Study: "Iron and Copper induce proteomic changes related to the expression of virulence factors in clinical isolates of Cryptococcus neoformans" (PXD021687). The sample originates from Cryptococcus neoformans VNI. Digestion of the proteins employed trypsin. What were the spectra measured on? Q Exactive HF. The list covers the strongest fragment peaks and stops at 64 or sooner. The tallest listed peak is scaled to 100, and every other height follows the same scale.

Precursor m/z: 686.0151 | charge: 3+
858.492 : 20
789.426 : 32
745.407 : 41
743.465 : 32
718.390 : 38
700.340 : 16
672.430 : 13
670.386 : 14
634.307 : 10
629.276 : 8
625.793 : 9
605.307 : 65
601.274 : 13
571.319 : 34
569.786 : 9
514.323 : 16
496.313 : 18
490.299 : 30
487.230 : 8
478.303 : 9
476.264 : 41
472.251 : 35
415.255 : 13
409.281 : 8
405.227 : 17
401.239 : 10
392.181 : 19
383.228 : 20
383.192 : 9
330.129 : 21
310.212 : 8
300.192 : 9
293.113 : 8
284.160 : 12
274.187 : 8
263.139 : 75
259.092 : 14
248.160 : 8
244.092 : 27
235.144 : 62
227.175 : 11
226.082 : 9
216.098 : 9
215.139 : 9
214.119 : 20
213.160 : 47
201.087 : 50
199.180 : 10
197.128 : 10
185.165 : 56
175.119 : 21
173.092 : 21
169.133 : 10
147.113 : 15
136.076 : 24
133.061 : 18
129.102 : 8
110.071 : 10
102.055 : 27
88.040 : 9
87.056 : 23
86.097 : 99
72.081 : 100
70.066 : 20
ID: VNSYHVPLNNEALEAMVR
Confidence: low
Also possible: VNSYHVPINNEALEAMVR, low
Leucine and isoleucine cannot be told apart here.
Measured neutral mass: 2055.023 Da
Annotation (top candidate): 70.066 = Imm-P | 72.081 = Imm-V | 86.097 = Imm-L/I | 87.056 = Imm-N | 102.055 = Imm-E | 110.071 = Imm-H | 136.076 = Imm-Y | 175.119 = y_1 | 214.119 = b_2 | 274.187 = y_2 | 310.212 = internal VPL | 405.227 = y_3 | 476.264 = y_4 | 487.230 = internal SYHV | 569.786 = b_10^2 | 601.274 = b_5 | 605.307 = y_5 | 625.793 = b_11-NH3^2 | 634.307 = b_11^2 | 700.340 = b_6 | 718.390 = y_6 | 789.426 = y_7